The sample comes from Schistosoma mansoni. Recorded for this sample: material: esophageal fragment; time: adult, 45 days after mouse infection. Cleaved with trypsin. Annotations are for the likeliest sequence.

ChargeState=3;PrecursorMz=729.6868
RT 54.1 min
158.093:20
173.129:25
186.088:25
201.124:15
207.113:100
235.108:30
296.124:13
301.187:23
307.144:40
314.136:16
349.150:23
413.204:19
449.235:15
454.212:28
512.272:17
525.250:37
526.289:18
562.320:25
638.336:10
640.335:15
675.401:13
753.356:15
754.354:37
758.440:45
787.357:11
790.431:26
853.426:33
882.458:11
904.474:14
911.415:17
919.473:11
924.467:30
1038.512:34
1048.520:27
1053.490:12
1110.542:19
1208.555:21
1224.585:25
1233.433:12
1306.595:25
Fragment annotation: y4 = 449.235, b5 = 526.289, y5 = 562.320, y6 = 675.401, y7 = 790.431, b8 = 882.458, y8 = 919.473, y9 = 1048.520, y10 = 1208.555
Match: IPDTVVEQPC[Carbamidomethyl]EEDLLNSTK
Confidence: 99%
Modifications: carbamidomethylation on C10
Theoretical neutral mass: 2186.0413 Da
Precursor mass error: -1.2 ppm
Share of listed intensity explained: 18%
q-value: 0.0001
Observed mass: 2186.039 Da
Residues whose order the peaks leave open: I1-V5, V6-Q8, N16-K19
Another precursor seems to contribute: SFNANAVDIAFC[Carbamidomethyl]K [z=2] - b2 = 235.108, y2 = 307.144, b3 = 349.150, y3 = 454.212, y4 = 525.250, y5 = 638.336, y6 = 753.356